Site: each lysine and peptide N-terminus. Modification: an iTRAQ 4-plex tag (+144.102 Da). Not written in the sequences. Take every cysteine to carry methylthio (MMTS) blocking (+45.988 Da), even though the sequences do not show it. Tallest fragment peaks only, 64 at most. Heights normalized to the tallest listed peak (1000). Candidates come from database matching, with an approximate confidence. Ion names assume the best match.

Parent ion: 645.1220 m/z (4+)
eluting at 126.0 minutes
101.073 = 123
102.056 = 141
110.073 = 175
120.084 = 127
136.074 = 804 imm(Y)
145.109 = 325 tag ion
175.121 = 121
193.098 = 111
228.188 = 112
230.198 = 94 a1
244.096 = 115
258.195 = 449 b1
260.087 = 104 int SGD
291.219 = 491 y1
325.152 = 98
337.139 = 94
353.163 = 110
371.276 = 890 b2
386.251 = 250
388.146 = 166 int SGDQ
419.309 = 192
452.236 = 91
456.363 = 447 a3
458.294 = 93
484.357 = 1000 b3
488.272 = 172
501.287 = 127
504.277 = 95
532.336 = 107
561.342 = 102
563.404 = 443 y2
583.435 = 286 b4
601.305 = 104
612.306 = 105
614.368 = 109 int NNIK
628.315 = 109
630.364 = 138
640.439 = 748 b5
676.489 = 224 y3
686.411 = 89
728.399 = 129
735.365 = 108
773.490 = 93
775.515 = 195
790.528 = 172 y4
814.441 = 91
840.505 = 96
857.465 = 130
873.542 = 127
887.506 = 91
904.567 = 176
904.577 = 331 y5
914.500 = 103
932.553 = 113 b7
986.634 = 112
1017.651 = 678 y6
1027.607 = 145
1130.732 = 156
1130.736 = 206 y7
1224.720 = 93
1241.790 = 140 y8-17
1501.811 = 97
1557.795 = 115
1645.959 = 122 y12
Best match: LLLVGYESGDQQILNNIKK
Confidence: secure
Calculated mass: 2576.4903 Da | Error: -12.2 ppm | Matched intensity: 62% | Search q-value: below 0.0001 | Neutral mass: 2576.459 Da | Residues whose order the peaks leave open: Y6-E7, S8-Q12

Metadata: This sample is of Acidithiobacillus ferrooxidans ATCC 53993 origin. The protease here was trypsin. Mass spectrometer used: TripleTOF 5600.